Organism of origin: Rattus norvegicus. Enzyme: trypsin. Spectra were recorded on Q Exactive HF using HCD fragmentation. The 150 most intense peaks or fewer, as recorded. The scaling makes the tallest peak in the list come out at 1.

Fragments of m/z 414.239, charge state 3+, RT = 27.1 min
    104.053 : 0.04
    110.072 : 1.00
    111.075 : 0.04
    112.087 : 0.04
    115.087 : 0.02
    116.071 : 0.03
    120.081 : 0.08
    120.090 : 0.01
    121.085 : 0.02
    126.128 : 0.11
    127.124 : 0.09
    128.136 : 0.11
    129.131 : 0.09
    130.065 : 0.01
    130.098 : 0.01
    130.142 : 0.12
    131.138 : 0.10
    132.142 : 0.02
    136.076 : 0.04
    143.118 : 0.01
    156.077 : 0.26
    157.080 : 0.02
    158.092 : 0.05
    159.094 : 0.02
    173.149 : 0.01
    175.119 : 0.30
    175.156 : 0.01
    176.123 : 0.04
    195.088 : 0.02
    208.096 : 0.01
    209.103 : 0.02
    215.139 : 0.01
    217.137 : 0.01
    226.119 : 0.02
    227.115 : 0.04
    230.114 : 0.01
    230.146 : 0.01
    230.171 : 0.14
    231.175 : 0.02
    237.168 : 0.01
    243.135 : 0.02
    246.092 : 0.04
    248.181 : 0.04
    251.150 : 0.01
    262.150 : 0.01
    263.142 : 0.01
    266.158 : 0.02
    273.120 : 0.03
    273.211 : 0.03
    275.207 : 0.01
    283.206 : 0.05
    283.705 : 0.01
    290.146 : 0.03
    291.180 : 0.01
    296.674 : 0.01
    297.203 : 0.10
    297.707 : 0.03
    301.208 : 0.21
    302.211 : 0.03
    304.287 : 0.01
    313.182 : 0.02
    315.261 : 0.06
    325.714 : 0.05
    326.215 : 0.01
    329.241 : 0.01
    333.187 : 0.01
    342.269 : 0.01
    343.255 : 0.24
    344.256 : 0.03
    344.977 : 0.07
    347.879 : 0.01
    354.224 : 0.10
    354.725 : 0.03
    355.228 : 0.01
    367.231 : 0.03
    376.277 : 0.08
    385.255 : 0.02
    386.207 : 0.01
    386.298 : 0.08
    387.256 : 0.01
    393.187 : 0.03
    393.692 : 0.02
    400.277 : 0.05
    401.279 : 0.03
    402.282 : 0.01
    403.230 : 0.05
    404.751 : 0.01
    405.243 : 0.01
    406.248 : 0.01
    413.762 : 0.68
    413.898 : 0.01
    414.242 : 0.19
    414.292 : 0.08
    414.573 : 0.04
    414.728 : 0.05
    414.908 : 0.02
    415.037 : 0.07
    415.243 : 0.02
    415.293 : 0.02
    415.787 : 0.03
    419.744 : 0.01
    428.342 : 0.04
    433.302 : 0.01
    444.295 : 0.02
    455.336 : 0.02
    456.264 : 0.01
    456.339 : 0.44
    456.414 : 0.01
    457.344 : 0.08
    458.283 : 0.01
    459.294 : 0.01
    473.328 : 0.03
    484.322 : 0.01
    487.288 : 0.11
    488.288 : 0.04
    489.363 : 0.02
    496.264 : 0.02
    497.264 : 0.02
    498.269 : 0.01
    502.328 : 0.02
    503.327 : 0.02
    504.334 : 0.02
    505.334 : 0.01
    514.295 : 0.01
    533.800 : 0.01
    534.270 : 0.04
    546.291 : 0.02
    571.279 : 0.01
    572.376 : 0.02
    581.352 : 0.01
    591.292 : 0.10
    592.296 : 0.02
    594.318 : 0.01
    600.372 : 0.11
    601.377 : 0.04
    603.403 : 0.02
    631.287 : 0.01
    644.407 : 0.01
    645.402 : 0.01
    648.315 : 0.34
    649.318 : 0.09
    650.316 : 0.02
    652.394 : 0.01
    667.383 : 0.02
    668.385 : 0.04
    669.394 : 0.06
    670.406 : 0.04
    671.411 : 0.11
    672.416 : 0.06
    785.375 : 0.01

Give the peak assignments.
- imm M, 104.053
- imm H, 110.072
- imm H iso1, 111.075
- imm R-NH3, 112.087
- tag reporter, 126.128
- tag reporter, 127.124
- tag reporter, 128.136
- tag reporter, 129.131
- tag reporter, 130.142
- tag reporter, 131.138
- tag reporter iso1, 132.142
- y1-NH3, 158.092
- y1-NH3 iso1, 159.094
- y1, 175.119
- y1 iso1, 176.123
- HG internal, 195.088
- intact tag, 230.171
- intact tag iso1, 231.175
- GGM internal, 246.092
- LH internal, 251.150
- y2-NH3, 273.120
- y2, 290.146
- b3++, 297.203
- b3++ iso1, 297.707
- a1, 315.261
- b4++, 325.714
- b4++ iso1, 326.215
- b1, 343.255
- b1 iso1, 344.256
- b5++, 354.224
- b5++ iso1, 354.725
- b5++ iso2, 355.228
- y3-NH3, 386.207
- y7++, 393.187
- y7++ iso1, 393.692
- y3, 403.230
- prec+++, 414.242
- prec+++ iso1, 414.573
- prec+++ iso2, 414.908
- prec+++ iso3, 415.243
- b6++, 419.744
- a2, 428.342
- b2, 456.339
- b2 iso1, 457.344
- b8++, 533.800
- y4, 534.270
- y5, 591.292
- y5 iso1, 592.296
- y6-NH3, 631.287
- y6, 648.315
- y6 iso1, 649.318
- y6 iso2, 650.316
- y7, 785.375

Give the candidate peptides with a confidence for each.
[TMT6plex]-ILHGGMIDR - confident

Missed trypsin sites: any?
Count: 0.

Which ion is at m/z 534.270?
m/z: 534.270 | Ion: y4 | Description: the last 4 residues (MIDR), charge 1+